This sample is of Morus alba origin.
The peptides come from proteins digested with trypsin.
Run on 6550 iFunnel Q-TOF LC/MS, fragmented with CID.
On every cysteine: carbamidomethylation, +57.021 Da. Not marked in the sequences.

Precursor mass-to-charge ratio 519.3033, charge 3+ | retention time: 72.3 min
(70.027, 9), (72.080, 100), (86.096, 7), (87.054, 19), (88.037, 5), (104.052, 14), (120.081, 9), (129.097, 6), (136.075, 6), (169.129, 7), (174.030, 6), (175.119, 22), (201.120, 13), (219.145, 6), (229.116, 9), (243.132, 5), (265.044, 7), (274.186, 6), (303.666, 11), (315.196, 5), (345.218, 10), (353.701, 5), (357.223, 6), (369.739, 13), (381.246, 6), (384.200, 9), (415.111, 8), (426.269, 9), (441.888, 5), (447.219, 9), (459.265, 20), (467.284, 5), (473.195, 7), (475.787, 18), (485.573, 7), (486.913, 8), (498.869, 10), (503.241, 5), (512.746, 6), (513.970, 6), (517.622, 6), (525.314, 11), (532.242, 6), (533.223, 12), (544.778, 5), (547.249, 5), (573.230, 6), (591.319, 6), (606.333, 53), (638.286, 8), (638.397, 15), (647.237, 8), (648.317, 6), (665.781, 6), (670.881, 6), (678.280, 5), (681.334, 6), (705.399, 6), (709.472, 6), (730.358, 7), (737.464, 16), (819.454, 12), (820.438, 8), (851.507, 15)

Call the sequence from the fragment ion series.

Precursor record: m/z 519.3033 | charge 3+ | neutral mass 1554.888 Da.

Starting from water plus a proton (19.018), the y series reads from the C-terminus:
y1 175.119: +156.101 = R
y2 274.186: +99.067 = V
y3 345.218: +71.032 = A
y4 459.265: +114.047 = N
y5 606.333: +147.068 = F
y6 705.399: +99.066 = V
y7 819.454: +114.055 = N
Gap from the last y ion to MH+: 736.44 = an unassigned stretch

b series, reading in from the N-terminus, initial value a proton (1.007):
b2 201.120: +200.113 = a gap that fits L/I + S, or T + V (order open)
b3 357.223: +156.103 = R
b5 525.314: +168.091 = a gap that fits A + P (order open)
b6 638.397: +113.083 = L/I
b7 737.464: +99.067 = V
b8 851.507: +114.043 = N

These steps get as far as [gap 200.113]R[gap 168.091]LVNVFNAVR, leaving the gaps open. Read L as L or I.

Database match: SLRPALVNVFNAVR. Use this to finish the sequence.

The gap of 200.113 is SL, calculated 200.116.
The gap of 168.091 is PA, calculated 168.090.
Its calculated mass is 1554.899 Da, and the precursor gives 1554.888.

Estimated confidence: good
Peaks accounted for: 175.119 (y_1 +R), 274.186 (y_2 +V), 345.218 (y_3 +A), 459.265 (y_4 +N), 606.333 (y_5 +F), 303.666 (y_5++), 705.399 (y_6 +V), 819.454 (y_7 +N), 201.120 (b_2 +SL), 357.223 (b_3 +R), 525.314 (b_5 +PA), 638.397 (b_6 +L), 737.464 (b_7 +V), 851.507 (b_8 +N), 475.787 (b_9++ +V), 467.284 (b_9-NH3++), 709.472 (a_7), 381.246 (internal PALV), 426.269 (internal LVNV), 72.080 (imm V), 86.096 (imm L/I), 87.054 (imm N), 120.081 (imm F)